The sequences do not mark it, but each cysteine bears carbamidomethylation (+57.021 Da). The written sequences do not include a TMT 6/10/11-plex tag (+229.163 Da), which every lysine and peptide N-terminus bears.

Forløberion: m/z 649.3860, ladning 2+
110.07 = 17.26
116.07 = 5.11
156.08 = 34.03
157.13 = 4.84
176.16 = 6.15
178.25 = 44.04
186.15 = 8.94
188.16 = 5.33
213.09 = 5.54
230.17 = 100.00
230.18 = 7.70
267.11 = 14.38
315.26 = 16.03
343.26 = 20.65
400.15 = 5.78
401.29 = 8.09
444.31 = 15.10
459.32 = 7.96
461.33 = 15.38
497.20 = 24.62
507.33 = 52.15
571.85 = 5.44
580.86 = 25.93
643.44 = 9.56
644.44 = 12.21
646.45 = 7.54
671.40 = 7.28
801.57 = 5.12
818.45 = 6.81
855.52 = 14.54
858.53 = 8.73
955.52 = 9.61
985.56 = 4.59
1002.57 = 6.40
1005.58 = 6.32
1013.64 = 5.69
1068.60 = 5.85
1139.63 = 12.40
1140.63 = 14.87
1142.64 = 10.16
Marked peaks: 156.08 = y1, 400.15 = y3, 497.20 = y4, 955.52 = y6, 343.26 = b1, 444.31 = b2, 801.57 = b3, 1013.64 = b5, 507.33 = b5(2+), 571.85 = b6(2+), 267.11 = y2-H2O, 315.26 = a1, 671.40 = internal TKPD, 110.07 = imm H, 230.17 = cleaved tag
Candidate: LTKPDEH (prob. 99%)
Modified residues: only the fixed ones | Formula: C52[13C]8H98N12[15N]2O17 | Mass error: +10.1 ppm | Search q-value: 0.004 | From protein: DNA gyrase subunit A (gyrA, B8FXX1) | Precursor neutral mass: 1296.757 Da | Peptide ends: one end was not made by the enzyme | Order not fixed by the main ion series: none

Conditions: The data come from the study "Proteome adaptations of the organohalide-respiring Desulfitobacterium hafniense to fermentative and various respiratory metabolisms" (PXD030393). The sample was obtained from Desulfitobacterium hafniense DCB-2. The sample: strain: DCB-2; material: cells; extract: OFF-Gel peptide fraction; fraction: 06. The peptides result from digestion with trypsin. Fragmentation was carried out by HCD, with Orbitrap Fusion Lumos as the instrument.